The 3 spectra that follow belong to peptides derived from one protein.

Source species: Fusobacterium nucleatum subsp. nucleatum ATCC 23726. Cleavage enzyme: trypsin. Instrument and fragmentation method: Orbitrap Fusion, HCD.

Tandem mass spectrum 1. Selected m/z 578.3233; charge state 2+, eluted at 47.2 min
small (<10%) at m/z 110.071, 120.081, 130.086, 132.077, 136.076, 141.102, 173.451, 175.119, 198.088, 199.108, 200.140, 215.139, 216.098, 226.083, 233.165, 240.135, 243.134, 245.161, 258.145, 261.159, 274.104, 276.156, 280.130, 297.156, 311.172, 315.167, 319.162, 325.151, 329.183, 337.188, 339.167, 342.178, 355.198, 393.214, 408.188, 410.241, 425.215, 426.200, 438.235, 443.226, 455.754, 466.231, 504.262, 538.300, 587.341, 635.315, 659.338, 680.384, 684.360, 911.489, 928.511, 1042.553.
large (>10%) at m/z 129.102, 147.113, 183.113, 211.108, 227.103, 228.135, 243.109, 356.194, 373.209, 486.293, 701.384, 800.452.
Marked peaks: y1 147.113; y2 276.156; y3 373.209; y4 486.293; y5 587.341; y6 701.384; y7 800.452; y8 928.511; y9 1042.553; b2 228.135; b3 356.194; y1-H2O 129.102; y1-NH3 130.086; y2-H2O 258.145; y3-H2O 355.198; y6-NH3 684.360; y8-NH3 911.489; y8-H2O²⁺ 455.754; b2-NH3 211.108; b3-NH3 339.167; b4-NH3 438.235; a2 200.140; NT-H2O internal 198.088; PE-CO internal 199.108; TL internal 215.139; NT internal 216.098; PE internal 227.103; NQ internal 243.109; VNT-H2O internal 297.156; NTL-H2O internal 311.172; VNT internal 315.167; NTL internal 329.183; NQV internal 342.178; QVNT internal 443.226
Top hit: LNQVNTLPEK - near certain, 99%

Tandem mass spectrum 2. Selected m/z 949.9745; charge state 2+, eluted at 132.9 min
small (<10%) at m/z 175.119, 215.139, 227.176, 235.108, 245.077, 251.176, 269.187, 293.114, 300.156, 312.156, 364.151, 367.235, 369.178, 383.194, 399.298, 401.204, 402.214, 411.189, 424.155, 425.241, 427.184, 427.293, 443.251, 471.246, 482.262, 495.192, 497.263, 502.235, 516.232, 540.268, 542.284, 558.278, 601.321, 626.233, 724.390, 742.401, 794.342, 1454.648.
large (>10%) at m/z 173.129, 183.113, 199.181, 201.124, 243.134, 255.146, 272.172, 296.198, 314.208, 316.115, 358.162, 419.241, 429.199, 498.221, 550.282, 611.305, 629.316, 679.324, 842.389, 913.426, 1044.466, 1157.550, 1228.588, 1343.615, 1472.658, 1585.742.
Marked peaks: y1 175.119; y2 272.172; y3 419.241; y4 550.282; y5 679.324; y6 842.389; y7 913.426; y8 1044.466; y9 1157.550; y10 1228.588; y11 1343.615; y12 1472.658; y13 1585.742; b2 201.124; b3 314.208; b4 427.293; b7 742.401; y2-NH3 255.146; y3-NH3 402.214; y12-H2O 1454.648; b2-H2O 183.113; b3-H2O 296.198; b7-H2O 724.390; a2 173.129; a4 399.298; LI-CO internal 199.181; IE-CO internal 215.139; LI internal 227.176; AY internal 235.108; IE internal 243.134; ED internal 245.077; YE internal 293.114; DAI internal 300.156; EDA internal 316.115; IED internal 358.162; AYE internal 364.151; YEM internal 424.155; IEDA internal 429.199; SLIE internal 443.251; LIED internal 471.246; MAYE internal 495.192
Top hit: ISLIEDAIMAYEMFPR - near certain, 99%

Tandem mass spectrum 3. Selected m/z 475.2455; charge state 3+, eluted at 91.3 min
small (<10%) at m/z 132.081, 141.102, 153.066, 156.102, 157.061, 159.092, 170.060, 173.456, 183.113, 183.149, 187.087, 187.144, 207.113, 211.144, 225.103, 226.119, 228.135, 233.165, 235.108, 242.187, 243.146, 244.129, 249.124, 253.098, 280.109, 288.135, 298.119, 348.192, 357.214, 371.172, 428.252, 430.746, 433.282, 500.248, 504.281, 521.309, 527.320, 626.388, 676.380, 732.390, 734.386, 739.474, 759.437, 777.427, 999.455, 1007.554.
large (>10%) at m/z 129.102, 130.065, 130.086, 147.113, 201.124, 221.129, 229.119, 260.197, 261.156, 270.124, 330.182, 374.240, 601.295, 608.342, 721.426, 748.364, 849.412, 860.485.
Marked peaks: y1 147.113; y2 260.197; y6 759.437; y7 860.485; y7²⁺ 430.746; y8 1007.554; y8²⁺ 504.281; y1-H2O 129.102; y1-NH3 130.086; y2-H2O 242.187; y3-H2O 357.214; b2-H2O 298.119; a2 288.135; Imm-W 159.092
Top hit: EWTFTLRDDLK - near certain, 99%

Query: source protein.
ABC transporter, substrate-binding protein, family 5 (oppA2, D5RBS0).

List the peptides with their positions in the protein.
EWTFTLRDDLK (89-99), ISLIEDAIMAYEMFPR (230-245), LNQVNTLPEK (263-272).

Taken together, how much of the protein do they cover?
Together they cover 37 out of 474 residues (8%).